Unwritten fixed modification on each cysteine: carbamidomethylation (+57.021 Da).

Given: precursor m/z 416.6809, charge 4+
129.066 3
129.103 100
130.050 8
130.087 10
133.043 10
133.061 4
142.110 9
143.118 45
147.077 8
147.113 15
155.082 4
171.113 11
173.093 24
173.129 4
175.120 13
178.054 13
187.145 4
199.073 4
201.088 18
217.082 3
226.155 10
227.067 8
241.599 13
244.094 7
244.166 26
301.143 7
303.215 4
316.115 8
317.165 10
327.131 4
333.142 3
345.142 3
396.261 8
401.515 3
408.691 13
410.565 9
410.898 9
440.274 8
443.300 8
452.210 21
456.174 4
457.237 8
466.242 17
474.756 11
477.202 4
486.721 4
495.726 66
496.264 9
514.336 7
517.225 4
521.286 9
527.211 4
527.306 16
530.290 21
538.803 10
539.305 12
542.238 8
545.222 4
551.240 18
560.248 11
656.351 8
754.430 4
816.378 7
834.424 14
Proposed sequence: AEDQTESSCESHRK
Estimated probability: 99%
Lower-ranked matches: n/a
Modifications: only the fixed ones
Chemical formula: C63H102N22O29S
Error: +2.5 ppm
Cleavages seen: 11 of 13
Protein match: Multiple myeloma tumor-associated protein 2 (MMTAG2, Q9BU76)
Organism: Homo sapiens
Observed mass: 1662.694 Da
Order taken from the database: A1-E2, Q4-T5
Assignments:
129.066 3 none
129.103 100 y1-18
130.050 8 none
130.087 10 y1-17
133.043 10 imm(C(cam))
133.061 4 none
142.110 9 none
143.118 45 none
147.077 8 none
147.113 15 y1
155.082 4 none
171.113 11 none
173.093 24 a2
173.129 4 none
175.120 13 none
178.054 13 none
187.145 4 none
199.073 4 none
201.088 18 b2
217.082 3 none
226.155 10 none
227.067 8 none
241.599 13 none
244.094 7 none
244.166 26 none
301.143 7 none
303.215 4 y2
316.115 8 b3
317.165 10 none
327.131 4 DQT-18 internal
333.142 3 none
345.142 3 DQT internal
396.261 8 none
401.515 3 none
408.691 13 y6^2
410.565 9 none
410.898 9 none
440.274 8 y3
443.300 8 none
452.210 21 y7^2
456.174 4 none
457.237 8 none
466.242 17 none
474.756 11 none
477.202 4 none
486.721 4 y8-18^2
495.726 66 y8^2
496.264 9 none
514.336 7 none
517.225 4 a5
521.286 9 none
527.211 4 b5-18
527.306 16 y4
530.290 21 none
538.803 10 none
539.305 12 none
542.238 8 none
545.222 4 b5
551.240 18 y9-18^2
560.248 11 y9^2
656.351 8 y5
754.430 4 none
816.378 7 y6
834.424 14 none

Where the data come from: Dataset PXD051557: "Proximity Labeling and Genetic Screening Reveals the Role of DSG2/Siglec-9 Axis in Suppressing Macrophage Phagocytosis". Organism of origin: Homo sapiens. The study seeks cell-surface ligands of the immunosuppressive receptor Siglec-9 on A375 melanoma cells by APEX2 proximity labeling with a dimeric Siglec-9–APEX2–Fc bait, compared with a sialic acid-binding-deficient mutant bait, followed by streptavidin enrichment and label-free proteomics. Hits were cross-checked with CRISPR knockout screening, identifying DSG2 as a key ligand. Experimental condition: strain: A375 melanoma cell line; material: cells; extract: streptavidin enrichment of biotinylated proteins. Proteolysis was carried out with trypsin. Note that the data were acquired on Q Exactive with HCD fragmentation.